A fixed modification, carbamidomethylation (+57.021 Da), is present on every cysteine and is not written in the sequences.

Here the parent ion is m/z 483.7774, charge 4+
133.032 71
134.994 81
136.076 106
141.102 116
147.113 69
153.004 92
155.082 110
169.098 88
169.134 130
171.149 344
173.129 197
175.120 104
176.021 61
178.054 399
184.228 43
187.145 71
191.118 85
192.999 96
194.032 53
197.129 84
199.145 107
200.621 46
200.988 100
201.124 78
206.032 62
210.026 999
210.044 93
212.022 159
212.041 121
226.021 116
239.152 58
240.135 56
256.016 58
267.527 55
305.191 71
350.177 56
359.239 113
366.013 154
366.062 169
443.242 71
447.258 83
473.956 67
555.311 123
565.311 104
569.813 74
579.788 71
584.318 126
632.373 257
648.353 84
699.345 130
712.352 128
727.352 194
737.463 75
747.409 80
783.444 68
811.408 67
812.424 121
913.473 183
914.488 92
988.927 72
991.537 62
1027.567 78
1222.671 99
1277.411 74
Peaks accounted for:
- y1 +K, 147.11
- y4 +QAT, 447.26
- y5 +H, 584.32
- y6 +D, 699.35
- y6++, 350.18
- y7 +I, 812.42
- y8 +T, 913.47
- y11 +PVI, 1222.67
- y14++ +SQK, 783.44
- b2 +VV, 199.15
- a2, 171.15
Top hit: VVAPSQKPVITIDHQATK - 0.99
Chemical formula: C86H146N24O26
Error: -1.8 ppm
Bonds covered: 9 of 17
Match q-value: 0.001
From protein: Coilin (COIL, Q8RWK8)
Location: 288-305
Species: Arabidopsis thaliana
Termini: one end was not made by the enzyme

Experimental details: The sample analysed here came from Arabidopsis thaliana. Sample conditions: strain: Col-0; material: seedlings; time: 2 weeks old. Digested with trypsin. Data were collected with HCD fragmentation on Q Exactive.